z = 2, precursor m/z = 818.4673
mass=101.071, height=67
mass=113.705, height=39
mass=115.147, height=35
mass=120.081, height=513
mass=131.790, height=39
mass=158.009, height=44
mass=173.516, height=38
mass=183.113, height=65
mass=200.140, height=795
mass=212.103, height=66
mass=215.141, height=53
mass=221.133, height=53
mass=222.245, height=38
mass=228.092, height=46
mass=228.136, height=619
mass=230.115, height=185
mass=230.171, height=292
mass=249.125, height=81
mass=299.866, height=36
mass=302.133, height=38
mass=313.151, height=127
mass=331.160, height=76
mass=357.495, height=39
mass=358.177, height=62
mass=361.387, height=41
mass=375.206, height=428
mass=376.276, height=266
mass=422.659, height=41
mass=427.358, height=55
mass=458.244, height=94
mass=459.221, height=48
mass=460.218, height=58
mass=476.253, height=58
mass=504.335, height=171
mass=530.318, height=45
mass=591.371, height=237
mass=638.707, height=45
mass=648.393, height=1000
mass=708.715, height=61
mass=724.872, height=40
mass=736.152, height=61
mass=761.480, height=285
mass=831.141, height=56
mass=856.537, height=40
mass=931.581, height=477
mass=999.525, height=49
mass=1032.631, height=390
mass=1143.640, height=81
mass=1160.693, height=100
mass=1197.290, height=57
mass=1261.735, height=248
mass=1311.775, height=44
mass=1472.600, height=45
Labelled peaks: {"y1 +K(tmt)": 376.276, "y2 +Q": 504.335, "y3 +S": 591.371, "y4 +G": 648.393, "y5 +L": 761.480, "y7 +LG": 931.581, "y8 +T": 1032.631, "y9 +Q": 1160.693, "y10 +T": 1261.735, "b2 +NL": 228.136, "b3 +F": 375.206, "b4 +T": 476.253, "b3-NH3": 358.177, "b4-H2O": 458.244, "a2": 200.140, "TQ-H2O internal": 212.103, "TL internal": 215.141, "TQ internal": 230.115, "FT internal": 249.125, "Imm-Q": 101.071, "Imm-F": 120.081, "tag ion": 230.171}
Proposed peptide: NLFTQTLGLGSQK(tmt)
ID confidence: 99%
Modified residues: a TMT 6/10/11-plex tag on K13 | Monoisotopic mass: 1634.9195 Da | Precursor mass error: +0.4 ppm | Bond coverage: 10 of 12 | Taxon: Mus musculus | Residues whose order the peaks leave open: N1-L2, L7-G8

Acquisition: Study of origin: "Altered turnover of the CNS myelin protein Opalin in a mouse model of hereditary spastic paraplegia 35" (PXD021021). The sample was prepared from Mus musculus. Recorded for this sample: material: brain myelin; mixed conditions: wild type and FA2H knockout at 6, 13 and 17 months. Proteins were proteolysed with trypsin. The instrument in this experiment was LTQ Orbitrap Velos. Fragment m/z values are singly charged equivalents where a charge could be assigned, and as recorded otherwise.